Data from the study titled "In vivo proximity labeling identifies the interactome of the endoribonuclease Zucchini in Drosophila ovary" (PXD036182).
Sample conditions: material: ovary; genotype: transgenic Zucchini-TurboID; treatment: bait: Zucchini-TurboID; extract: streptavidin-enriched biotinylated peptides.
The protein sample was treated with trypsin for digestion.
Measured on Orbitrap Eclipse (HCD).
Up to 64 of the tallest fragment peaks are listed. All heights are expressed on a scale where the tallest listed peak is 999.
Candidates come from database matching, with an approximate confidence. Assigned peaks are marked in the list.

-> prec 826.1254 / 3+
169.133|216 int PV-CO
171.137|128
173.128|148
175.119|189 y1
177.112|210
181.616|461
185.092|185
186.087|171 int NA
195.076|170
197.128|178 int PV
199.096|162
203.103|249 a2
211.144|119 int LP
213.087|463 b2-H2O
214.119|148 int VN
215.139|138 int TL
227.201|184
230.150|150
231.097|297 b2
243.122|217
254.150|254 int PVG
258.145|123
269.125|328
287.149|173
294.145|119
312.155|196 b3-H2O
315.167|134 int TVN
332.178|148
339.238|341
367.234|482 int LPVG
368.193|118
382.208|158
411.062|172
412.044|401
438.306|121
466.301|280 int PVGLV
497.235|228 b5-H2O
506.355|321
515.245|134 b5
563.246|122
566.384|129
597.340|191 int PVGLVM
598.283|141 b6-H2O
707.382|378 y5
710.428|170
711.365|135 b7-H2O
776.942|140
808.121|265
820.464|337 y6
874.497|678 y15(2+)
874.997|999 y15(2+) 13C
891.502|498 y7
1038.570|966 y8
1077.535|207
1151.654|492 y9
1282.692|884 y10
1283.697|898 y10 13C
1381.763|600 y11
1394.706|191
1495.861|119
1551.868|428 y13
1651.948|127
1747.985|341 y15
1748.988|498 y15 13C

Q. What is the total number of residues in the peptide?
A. 22 residues in total.

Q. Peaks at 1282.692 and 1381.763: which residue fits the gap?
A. The gap comes to 99.071. The residue that fits is valine (V), residue mass 99.068.

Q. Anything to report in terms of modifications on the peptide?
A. Negative.

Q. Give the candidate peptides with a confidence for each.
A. ETVNATLPVGLVMIFAIQEFKR
Estimated confidence: almost certain, 99%
Could also be: none